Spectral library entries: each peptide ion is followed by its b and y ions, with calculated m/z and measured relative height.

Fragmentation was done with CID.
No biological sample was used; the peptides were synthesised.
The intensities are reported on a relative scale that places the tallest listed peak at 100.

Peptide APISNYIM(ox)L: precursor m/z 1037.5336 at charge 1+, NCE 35
369.213: 2 (b4+)
392.221: 14 (y3+)
483.256: 18 (b5+)
555.285: 9 (y4+)
646.320: 82 (b6+)
669.328: 12 (y5+)
756.360: 32 (y6+)
759.404: 100 (b7+)
869.444: 6 (y7+)
906.439: 59 (b8+)
966.496: 14 (y8+)

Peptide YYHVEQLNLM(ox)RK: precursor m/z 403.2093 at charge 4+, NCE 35
147.113: 4 (y1+)
152.111: 1 (y2++)
225.628: 1 (y3++)
226.464: 1 (y5+++)
264.158: 1 (y6+++)
282.134: 2 (b4++)
282.170: 2 (y4++)
303.214: 1 (y2+)
306.845: 3 (y7+++)
327.134: 2 (b2+)
339.192: 4 (y5++)
346.656: 5 (b5++)
349.859: 1 (y8+++)
382.882: 11 (y9+++)
395.734: 8 (y6++)
410.685: 1 (b6++)
428.568: 21 (y10+++)
450.249: 3 (y3+)
459.763: 15 (y7++)
464.193: 6 (b3+)
467.227: 1 (b7++)
482.922: 100 (y11+++)
488.575: 1 (b11+++)
524.248: 9 (b8++)
524.284: 9 (y8++)
563.261: 1 (b4+)
563.333: 1 (y4+)
573.819: 8 (y9++)
580.790: 1 (b9++)
642.348: 1 (y10++)
654.308: 1 (b10++)
677.376: 1 (y5+)
692.304: 1 (b5+)
820.362: 1 (b6+)
918.519: 1 (y7+)
933.446: 1 (b7+)
1047.489: 1 (b8+)
1047.562: 1 (y8+)

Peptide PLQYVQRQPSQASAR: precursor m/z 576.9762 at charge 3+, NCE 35
167.098: 1 (y3++)
175.119: 1 (y1+)
211.144: 7 (b2+)
246.156: 1 (y2+)
310.162: 1 (y6++)
333.188: 1 (y3+)
339.203: 13 (b3+)
358.688: 3 (y7++)
404.225: 3 (y4+)
422.717: 1 (y8++)
443.251: 4 (b7++)
500.768: 19 (y9++)
502.266: 7 (b4+)
507.280: 19 (b8++)
532.284: 3 (y5+)
555.806: 3 (b9++)
564.797: 19 (y10++)
599.322: 2 (b10++)
601.334: 5 (b5+)
614.331: 26 (y11++)
619.316: 2 (y6+)
663.352: 1 (b11++)
695.863: 62 (y12++)
716.369: 16 (y7+)
729.393: 3 (b6+)
742.386: 1 (b13++)
759.892: 100 (y13++)
777.905: 1 (b14++)
816.434: 16 (y14++)
844.427: 2 (y8+)
885.494: 1 (b7+)
1013.553: 2 (b8+)
1197.637: 1 (b10+)

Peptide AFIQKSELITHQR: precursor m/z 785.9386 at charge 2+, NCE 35
303.178: 8 (y2+)
332.197: 7 (b3+)
338.195: 2 (b6++)
384.230: 1 (y6++)
440.236: 18 (y3+)
459.258: 1 (b8++)
460.255: 7 (b4+)
492.267: 1 (y8++)
541.284: 60 (y4+)
556.315: 8 (y9++)
566.324: 1 (b10++)
588.350: 5 (b5+)
620.344: 8 (y10++)
634.854: 1 (b11++)
654.368: 30 (y5+)
675.382: 9 (b6+)
676.886: 20 (y11++)
698.883: 1 (b12++)
750.420: 10 (y12++)
767.452: 31 (y6+)
804.425: 5 (b7+)
896.495: 25 (y7+)
917.509: 9 (b8+)
983.527: 100 (y8+)
1030.593: 19 (b9+)
1111.622: 37 (y9+)
1131.641: 6 (b10+)
1239.680: 11 (y10+)
1268.700: 9 (b11+)
1352.765: 2 (y11+)
1396.758: 6 (b12+)

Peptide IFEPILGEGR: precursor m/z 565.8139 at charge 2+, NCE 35
175.119: 12 (y1+)
261.160: 34 (b2+)
266.148: 2 (y5++)
361.183: 19 (y3+)
371.216: 11 (y7++)
390.202: 39 (b3+)
418.204: 35 (y4+)
435.738: 29 (y8++)
509.272: 39 (y9++)
531.289: 85 (y5+)
600.339: 41 (b5+)
644.373: 20 (y6+)
713.423: 18 (b6+)
741.425: 100 (y7+)
770.445: 10 (b7+)
870.468: 52 (y8+)
899.487: 5 (b8+)
956.509: 9 (b9+)
1017.536: 13 (y9+)

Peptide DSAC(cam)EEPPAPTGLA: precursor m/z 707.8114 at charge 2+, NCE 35
203.066: 1 (b2+)
203.139: 1 (y2+)
260.160: 1 (y3+)
274.103: 1 (b3+)
361.208: 1 (y4+)
434.134: 1 (b4+)
458.261: 11 (y5+)
529.298: 1 (y6+)
563.177: 4 (b5+)
626.351: 2 (y7+)
692.219: 79 (b6+)
723.404: 100 (y8+)
789.272: 2 (b7+)
852.446: 5 (y9+)
886.325: 1 (b8+)
957.362: 14 (b9+)
981.489: 1 (y10+)
1054.415: 1 (b10+)
1141.519: 1 (y11+)
1155.462: 1 (b11+)
1212.484: 1 (b12+)
1212.557: 1 (y12+)
1325.568: 1 (b13+)

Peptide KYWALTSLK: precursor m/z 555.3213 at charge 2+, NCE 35
260.197: 1 (y2+)
275.145: 7 (b4++)
292.166: 8 (b2+)
316.703: 1 (y6++)
347.229: 4 (y3+)
409.742: 1 (y7++)
448.277: 8 (y4+)
478.245: 4 (b3+)
482.269: 1 (b8++)
491.274: 2 (y8++)
549.282: 3 (b4+)
561.361: 4 (y5+)
632.398: 21 (y6+)
662.366: 5 (b5+)
763.414: 2 (b6+)
818.477: 79 (y7+)
850.446: 3 (b7+)
963.530: 10 (b8+)
981.540: 100 (y8+)